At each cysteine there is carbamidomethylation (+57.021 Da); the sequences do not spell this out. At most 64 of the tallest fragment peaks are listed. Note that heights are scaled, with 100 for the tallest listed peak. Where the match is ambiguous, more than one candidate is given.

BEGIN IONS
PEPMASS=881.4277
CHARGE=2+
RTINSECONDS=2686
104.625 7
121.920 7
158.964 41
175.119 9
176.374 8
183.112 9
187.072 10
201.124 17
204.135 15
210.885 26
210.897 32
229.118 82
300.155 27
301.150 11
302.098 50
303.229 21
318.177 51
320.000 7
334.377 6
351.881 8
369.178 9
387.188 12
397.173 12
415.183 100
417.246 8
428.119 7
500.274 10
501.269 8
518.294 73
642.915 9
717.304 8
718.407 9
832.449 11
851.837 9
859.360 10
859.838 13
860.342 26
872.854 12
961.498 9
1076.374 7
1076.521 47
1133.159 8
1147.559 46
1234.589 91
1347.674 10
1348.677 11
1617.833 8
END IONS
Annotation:
m/z 187.07: int DA
m/z 201.12: a2
m/z 204.14: y2
m/z 229.12: b2
m/z 300.16: b3
m/z 301.15: y3-NH3
m/z 302.10: int DAD
m/z 318.18: y3
m/z 387.19: a4
m/z 397.17: b4-H2O
m/z 415.18: b4
m/z 417.25: y4
m/z 501.27: y5-NH3
m/z 518.29: y5
m/z 718.41: y7
m/z 832.45: y8
m/z 961.50: y9
m/z 1076.52: y10
m/z 1147.56: y11
m/z 1234.59: y12
m/z 1347.67: y13
m/z 1348.68: y13 M+1
First choice: LDADISADENSITVNGK
Certainty: high, 99%
Mods: none
Elemental formula: C72H120N20O31
Theoretical neutral mass: 1760.8428 Da
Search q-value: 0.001
From protein: Glyceraldehyde-3-phosphate dehydrogenase 2 (gap2, P80505)
Residues: 55-71
Taxon: Synechocystis sp.
Order not shown by the fragments: L1-D2, S11-I12, G16-K17

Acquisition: Biological source: Synechocystis sp. PCC 6803. Sample details: strain: FLAG-ChlG/ΔchlG/ΔhliC; genotype: FLAG-tagged ChlG, chlG deletion, hliC knockout; material: thylakoid membranes; treatment: high light (300 µmol photons m-2 s-1); time: 2 h high light; medium: BG11; extract: anti-FLAG pulldown of FLAG-ChlG complexes. Cleavage enzyme: trypsin. The instrument was Q Exactive HF.